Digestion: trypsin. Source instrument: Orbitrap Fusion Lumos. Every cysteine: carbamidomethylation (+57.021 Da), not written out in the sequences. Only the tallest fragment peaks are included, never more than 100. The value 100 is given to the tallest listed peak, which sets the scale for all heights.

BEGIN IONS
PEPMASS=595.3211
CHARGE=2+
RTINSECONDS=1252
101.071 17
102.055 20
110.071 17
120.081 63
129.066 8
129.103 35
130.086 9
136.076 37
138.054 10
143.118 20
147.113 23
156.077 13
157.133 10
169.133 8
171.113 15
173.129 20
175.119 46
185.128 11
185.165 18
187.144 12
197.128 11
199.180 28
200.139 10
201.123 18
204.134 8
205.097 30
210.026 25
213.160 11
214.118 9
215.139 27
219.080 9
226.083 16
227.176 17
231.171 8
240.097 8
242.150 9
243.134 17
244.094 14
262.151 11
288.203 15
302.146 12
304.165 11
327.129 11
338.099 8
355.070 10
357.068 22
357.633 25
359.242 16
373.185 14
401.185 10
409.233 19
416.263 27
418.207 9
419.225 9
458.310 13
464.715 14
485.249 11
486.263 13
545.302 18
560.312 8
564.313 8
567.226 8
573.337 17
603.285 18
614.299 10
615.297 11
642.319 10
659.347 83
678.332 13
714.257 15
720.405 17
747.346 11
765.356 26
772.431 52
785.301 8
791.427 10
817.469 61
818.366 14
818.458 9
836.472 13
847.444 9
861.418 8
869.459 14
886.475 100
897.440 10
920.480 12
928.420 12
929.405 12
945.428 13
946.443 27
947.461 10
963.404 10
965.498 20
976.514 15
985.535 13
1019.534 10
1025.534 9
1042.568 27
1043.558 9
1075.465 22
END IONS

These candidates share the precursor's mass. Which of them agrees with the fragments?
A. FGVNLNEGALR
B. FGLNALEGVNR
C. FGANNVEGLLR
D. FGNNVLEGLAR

The answer is A.

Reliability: 99%
Labelled peaks:
| m/z | ion |
|---|---|
| 175.119 | y1 |
| 288.203 | y2 |
| 359.242 | y3 |
| 416.263 | y4 |
| 545.302 | y5 |
| 659.347 | y6 |
| 772.431 | y7 |
| 886.475 | y8 |
| 985.535 | y9 |
| 1042.568 | y10 |
| 205.097 | b2 |
| 304.165 | b3 |
| 418.207 | b4 |
| 642.319 | y6-NH3 |
| 869.459 | y8-NH3 |
| 1025.534 | y10-NH3 |
| 401.185 | b4-NH3 |
| 242.150 | int(GAL) |
| 102.055 | Imm-E |
| 120.081 | Imm-F |